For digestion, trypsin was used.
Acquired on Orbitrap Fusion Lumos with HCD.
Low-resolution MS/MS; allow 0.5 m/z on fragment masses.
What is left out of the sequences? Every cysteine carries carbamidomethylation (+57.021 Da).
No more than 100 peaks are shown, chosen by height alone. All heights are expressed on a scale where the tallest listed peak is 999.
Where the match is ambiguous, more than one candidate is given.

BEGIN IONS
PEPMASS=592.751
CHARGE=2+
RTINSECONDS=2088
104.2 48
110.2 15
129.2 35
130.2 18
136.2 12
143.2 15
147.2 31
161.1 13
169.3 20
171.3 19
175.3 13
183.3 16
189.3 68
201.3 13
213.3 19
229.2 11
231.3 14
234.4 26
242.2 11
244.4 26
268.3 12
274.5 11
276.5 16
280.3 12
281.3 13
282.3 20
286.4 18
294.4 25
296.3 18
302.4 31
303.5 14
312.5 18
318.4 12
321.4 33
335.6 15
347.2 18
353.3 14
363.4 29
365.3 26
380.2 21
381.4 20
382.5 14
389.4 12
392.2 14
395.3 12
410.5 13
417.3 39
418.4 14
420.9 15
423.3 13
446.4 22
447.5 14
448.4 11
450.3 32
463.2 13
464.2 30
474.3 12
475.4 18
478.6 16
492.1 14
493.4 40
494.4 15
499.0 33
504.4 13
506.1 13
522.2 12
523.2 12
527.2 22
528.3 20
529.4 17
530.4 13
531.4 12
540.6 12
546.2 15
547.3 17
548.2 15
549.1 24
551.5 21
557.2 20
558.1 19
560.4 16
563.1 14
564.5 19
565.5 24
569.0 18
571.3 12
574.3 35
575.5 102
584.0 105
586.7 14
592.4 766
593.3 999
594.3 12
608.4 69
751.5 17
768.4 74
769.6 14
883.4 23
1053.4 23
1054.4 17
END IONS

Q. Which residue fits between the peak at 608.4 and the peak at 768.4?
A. The match is cysteine (C) with carbamidomethylation: gap 160.0, residue mass 160.0.

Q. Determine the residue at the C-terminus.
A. Lysine, K.

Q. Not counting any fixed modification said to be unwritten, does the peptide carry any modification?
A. Negative.

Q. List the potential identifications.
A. {"MGLDCGTESSK": "99%"}

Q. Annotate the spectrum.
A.
* 147.2 = y1
* 234.4 = y2
* 321.4 = y3
* 450.3 = y4
* 551.5 = y5
* 276.5 = y5^2+
* 608.4 = y6
* 768.4 = y7
* 883.4 = y8
* 499.0 = y9^2+
* 189.3 = b2
* 302.4 = b3
* 417.3 = b4
* 129.2 = y1-18
* 171.3 = b2-18
* 161.1 = a2
* 389.4 = a4
* 584.0 = parent-18^2+
* 418.4 = b4 iso1

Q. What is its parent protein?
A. Phosphoglycerate kinase 1 (Pgk1, P09411, Mus musculus), residues 312 to 322.

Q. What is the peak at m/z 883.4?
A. Peak at m/z 883.4, assigned y8: the last 8 residues (DCGTESSK), charge 1+.

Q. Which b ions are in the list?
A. b2, b3 and b4.

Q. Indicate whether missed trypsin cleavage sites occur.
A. No missed sites.